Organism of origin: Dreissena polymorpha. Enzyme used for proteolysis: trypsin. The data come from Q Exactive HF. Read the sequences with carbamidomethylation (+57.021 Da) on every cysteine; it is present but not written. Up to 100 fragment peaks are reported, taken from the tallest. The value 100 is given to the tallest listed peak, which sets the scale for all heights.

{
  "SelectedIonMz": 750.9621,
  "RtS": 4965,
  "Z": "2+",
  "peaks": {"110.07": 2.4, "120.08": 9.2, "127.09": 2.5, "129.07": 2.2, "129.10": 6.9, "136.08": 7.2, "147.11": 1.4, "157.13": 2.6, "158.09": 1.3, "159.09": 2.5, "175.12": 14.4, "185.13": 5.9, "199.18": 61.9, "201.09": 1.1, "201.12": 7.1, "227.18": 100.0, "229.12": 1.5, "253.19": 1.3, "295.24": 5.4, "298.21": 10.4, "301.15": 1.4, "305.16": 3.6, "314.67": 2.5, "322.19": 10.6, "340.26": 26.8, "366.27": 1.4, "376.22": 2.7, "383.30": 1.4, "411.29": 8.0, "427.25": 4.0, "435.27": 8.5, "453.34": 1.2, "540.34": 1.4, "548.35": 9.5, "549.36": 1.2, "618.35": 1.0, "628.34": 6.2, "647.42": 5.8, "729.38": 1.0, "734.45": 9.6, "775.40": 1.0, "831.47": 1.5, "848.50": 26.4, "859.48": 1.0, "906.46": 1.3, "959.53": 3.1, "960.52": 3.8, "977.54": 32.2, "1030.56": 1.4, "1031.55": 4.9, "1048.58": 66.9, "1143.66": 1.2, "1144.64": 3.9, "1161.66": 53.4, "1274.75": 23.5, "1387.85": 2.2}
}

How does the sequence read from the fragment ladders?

The precursor at m/z 750.9621, charge 2+, has a neutral mass of 1499.910 Da.

The y series is read from the C-terminus and starts from water plus a proton (19.018):
y1 175.12: +156.10 = R
y2 322.19: +147.07 = F
y3 435.27: +113.08 = L/I
y4 548.35: +113.08 = L/I
y5 647.42: +99.07 = V
y6 734.45: +87.03 = S
y7 848.50: +114.05 = N
y8 977.54: +129.04 = E
y9 1048.58: +71.04 = A
y10 1161.66: +113.08 = L/I
y11 1274.75: +113.09 = L/I
Delta (MH+ - last y): 226.17 = a gap consistent with L/I + L/I

Stepping through the b ions from the N-terminus, beginning from a proton (1.007):
b2 227.18: +226.17 = a gap consistent with L/I + L/I
b3 340.26: +113.08 = L/I
b4 453.34: +113.08 = L/I

The steps fix <226.17>LLAENSVLLFR, where a mass stands for residues that they leave open. Read L as L or I.

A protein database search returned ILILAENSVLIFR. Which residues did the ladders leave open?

The gap of 226.17 is IL, calculated 226.168.
Its calculated mass is 1499.908 Da, and the precursor gives 1499.910.

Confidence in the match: high
Peak annotations: 120.08 is imm F | 157.13 is internal LA-CO | 158.09 is y1-NH3 | 175.12 is y1 | 185.13 is internal LA | 199.18 is a2 | 201.09 is internal AE | 227.18 is b2 | 298.21 is internal ILA | 301.15 is internal NSV | 305.16 is y2-NH3 | 322.19 is y2 | 340.26 is b3 | 411.29 is internal LILA | 427.25 is internal ILAE | 435.27 is y3 | 453.34 is b4 | 548.35 is y4 | 647.42 is y5 | 734.45 is y6 | 831.47 is y7-NH3 | 848.50 is y7 | 959.53 is y8-H2O | 960.52 is y8-NH3 | 977.54 is y8 | 1030.56 is y9-H2O | 1031.55 is y9-NH3 | 1048.58 is y9 | 1143.66 is y10-H2O | 1144.64 is y10-NH3 | 1161.66 is y10 | 1274.75 is y11